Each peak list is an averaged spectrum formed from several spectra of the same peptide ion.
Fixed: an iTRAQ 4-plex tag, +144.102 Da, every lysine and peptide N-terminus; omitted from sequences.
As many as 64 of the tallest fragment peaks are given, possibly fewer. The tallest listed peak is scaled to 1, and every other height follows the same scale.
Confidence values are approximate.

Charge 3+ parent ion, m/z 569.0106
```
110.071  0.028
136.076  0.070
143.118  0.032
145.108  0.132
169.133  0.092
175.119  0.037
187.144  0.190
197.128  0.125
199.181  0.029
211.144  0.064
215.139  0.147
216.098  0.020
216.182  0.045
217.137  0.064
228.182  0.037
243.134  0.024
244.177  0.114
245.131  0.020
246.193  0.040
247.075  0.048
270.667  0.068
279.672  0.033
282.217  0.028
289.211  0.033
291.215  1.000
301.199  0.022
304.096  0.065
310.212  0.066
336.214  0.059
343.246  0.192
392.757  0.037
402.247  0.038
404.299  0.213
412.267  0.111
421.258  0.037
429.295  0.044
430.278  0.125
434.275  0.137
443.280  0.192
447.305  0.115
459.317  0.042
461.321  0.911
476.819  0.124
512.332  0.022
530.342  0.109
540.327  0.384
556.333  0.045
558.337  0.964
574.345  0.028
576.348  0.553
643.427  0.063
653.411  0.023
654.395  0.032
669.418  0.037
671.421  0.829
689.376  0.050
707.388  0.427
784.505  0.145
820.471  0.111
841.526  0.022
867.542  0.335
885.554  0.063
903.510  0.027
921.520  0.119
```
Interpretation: VVSQLLTLMDGLK (low); VVSQLLTLMDGIK (low)
What each peak is for the leading candidate: y1 = 291.215, y2 = 404.299, y3 = 461.321, y4 = 576.348, y5 = 707.388, y6 = 820.471, y7 = 921.520, y9(2+) = 574.345, b1 = 244.177, b2 = 343.246, b3 = 430.278, b4 = 558.337, b5 = 671.421, b6 = 784.505, b7 = 885.554, y4-H2O(2+) = 279.672, y5-H2O = 689.376, y7-H2O = 903.510, b3-H2O = 412.267, b4-H2O = 540.327, b5-H2O = 653.411, b5-NH3 = 654.395, b7-H2O = 867.542, a1 = 216.182, a4 = 530.342, a5 = 643.427, int. LT-CO = 187.144, int. LT-H2O = 197.128, int. LT = 215.139, int. SQ = 216.098, int. LM-CO = 217.137, int. LM = 245.131, int. MD = 247.075, int. MDG = 304.096, tag ion = 145.108

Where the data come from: Taxonomy: Plasmodium falciparum. Which fragmentation method? HCD.